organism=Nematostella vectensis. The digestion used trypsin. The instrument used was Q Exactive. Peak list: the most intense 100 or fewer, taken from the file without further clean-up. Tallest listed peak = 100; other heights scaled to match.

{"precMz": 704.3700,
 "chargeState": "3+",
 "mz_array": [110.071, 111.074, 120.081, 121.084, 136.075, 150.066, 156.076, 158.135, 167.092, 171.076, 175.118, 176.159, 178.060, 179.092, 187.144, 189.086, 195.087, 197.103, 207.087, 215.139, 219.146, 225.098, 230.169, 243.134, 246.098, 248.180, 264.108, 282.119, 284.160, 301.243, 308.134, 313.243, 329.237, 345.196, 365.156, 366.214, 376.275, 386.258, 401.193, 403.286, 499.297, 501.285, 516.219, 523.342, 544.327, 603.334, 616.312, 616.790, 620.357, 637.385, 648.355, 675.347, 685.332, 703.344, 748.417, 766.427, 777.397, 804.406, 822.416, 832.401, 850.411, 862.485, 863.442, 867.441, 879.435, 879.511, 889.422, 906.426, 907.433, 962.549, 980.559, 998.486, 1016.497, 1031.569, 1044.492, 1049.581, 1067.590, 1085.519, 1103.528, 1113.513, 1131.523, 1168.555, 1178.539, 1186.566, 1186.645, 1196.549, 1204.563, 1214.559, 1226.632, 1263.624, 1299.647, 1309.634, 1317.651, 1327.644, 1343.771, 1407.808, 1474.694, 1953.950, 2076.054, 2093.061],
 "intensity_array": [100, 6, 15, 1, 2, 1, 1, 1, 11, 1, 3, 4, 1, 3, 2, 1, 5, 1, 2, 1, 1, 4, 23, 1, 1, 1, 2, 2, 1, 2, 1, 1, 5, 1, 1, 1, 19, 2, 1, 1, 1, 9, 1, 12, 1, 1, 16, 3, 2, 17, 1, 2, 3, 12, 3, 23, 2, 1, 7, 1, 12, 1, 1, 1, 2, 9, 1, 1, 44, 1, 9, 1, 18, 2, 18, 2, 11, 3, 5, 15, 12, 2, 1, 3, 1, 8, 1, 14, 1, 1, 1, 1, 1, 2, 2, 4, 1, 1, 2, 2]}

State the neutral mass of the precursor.
By the relation M = (m/z − 1.00728) × 3, M is 2110.088 Da.

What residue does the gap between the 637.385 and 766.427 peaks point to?
The gap amounts to 129.042; the matching residue is glutamate (E) at residue mass 129.043.

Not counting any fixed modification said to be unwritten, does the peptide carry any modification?
Yes, the peptide bears a TMT 6/10/11-plex tag on the N-terminus and a TMT 6/10/11-plex tag on K15.

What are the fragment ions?
y1+ +K[+229.1629] (376.275), y2+ +F (523.342), y3+ +N (637.385), y4+ +E (766.427), y5+ +I (879.511), y6+ +T (980.559), y7+ +S (1067.590), b1+ +[+229.1629]-V (329.237), b2+ +G (386.258), b3+ +D (501.285), b4+ +D (616.312), b6+ +SF (850.411), b7+ +G (907.433), b8+ +H (1044.492), b9+ +S (1131.523), b10++ +T (616.790), b12+ +IE (1474.694), y3-NH3+ (620.357), y4-H2O+ (748.417), y5-NH3+ (862.485), y6-H2O+ (962.549), y7-H2O+ (1049.581), y8-H2O+ (1186.645), b5-H2O+ (685.332), b6-H2O+ (832.401), b7-H2O+ (889.422), b9-H2O+ (1113.513), b10-H2O+ (1214.559), b11-H2O+ (1327.644), a1+ (301.243), a6+ (822.416), a7+ (879.435), a8+ (1016.497), a9+ (1103.528), internal GH-CO (167.092), internal ST-H2O (171.076), internal TI-CO (187.144), internal ST (189.086), internal GH (195.087), internal HS-CO (197.103), internal HS-H2O (207.087), internal TI (215.139), internal HS (225.098), internal IE (243.134), internal GHS-H2O (264.108), internal GHS (282.119), immonium H (110.071), immonium F (120.081), tag ion (230.169), immonium H isotope (111.074), immonium F isotope (121.084)

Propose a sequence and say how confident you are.
[+229.1629]-VGDDSFGHSTIENFK[+229.1629] (prob. 90%)

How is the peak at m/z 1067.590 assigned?
What appears at m/z 1067.590 is y7+, namely the last 7 residues (STIENFK), charge 1+.

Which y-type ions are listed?
y1, y2, y3, y4, y5, y6 and y7.

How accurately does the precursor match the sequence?
With a calculated m/z of 704.3652, the error comes to +6.9 ppm.

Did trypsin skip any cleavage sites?
It has none.